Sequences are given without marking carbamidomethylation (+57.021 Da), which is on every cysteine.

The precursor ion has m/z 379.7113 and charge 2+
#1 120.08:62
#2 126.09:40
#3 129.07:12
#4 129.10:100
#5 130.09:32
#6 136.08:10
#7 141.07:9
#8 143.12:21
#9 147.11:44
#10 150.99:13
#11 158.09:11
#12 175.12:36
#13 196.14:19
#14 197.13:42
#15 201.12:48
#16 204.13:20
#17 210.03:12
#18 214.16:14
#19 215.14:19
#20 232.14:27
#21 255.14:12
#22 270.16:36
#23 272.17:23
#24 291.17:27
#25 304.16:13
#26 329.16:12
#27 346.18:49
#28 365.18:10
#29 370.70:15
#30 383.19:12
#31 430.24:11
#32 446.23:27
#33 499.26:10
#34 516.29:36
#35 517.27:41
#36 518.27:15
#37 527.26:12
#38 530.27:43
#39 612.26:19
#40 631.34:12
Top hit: none found

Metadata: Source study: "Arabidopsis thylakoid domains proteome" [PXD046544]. The sample derives from Arabidopsis thaliana. Sample conditions: strain: Col-0; genotype: wild type; material: thylakoid stroma lamellae fraction. The digesting enzyme was trypsin. MS instrument: Q Exactive | fragmentation: HCD.